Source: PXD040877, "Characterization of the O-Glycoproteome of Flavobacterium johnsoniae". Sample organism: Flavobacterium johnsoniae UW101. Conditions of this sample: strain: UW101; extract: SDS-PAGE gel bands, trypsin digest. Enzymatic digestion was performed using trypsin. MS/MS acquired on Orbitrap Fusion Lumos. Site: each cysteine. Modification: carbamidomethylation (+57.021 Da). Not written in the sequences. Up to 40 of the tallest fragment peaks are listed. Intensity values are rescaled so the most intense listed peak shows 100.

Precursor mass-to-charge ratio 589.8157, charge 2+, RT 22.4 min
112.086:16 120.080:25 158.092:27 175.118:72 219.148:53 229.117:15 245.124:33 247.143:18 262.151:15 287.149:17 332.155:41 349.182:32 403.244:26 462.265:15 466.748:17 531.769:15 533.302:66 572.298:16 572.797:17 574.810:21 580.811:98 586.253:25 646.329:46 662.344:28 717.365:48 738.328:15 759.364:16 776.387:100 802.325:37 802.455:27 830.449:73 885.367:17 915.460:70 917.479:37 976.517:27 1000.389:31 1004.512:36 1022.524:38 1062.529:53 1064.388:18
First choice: VFRNEAISSR
Match probability: 0.99
Elemental formula: C50H83N17O16 | Calculated monoisotopic mass: 1177.6204 Da | Matched intensity: 81% | Taxon: Flavobacterium johnsoniae | Observed mass: 1177.617 Da | Residues whose order the peaks leave open: V1-F2
Explained peaks: {"y1": 175.118, "y2": 262.151, "y3": 349.182, "y4": 462.265, "y5": 533.302, "y6": 662.344, "y7": 776.387, "y8²⁺": 466.748, "b2": 247.143, "b3": 403.244, "b5": 646.329, "b6": 717.365, "b7": 830.449, "b8": 917.479, "b9": 1004.512, "y1-NH3": 158.092, "y2-NH3": 245.124, "y3-NH3": 332.155, "y7-NH3": 759.364, "y8-NH3": 915.460, "y9-NH3": 1062.529, "y9-NH3²⁺": 531.769, "a2": 219.148, "a7": 802.455, "a9": 976.517, "prec-H2O²⁺": 580.811, "imm. R-NH3": 112.086, "imm. F": 120.080}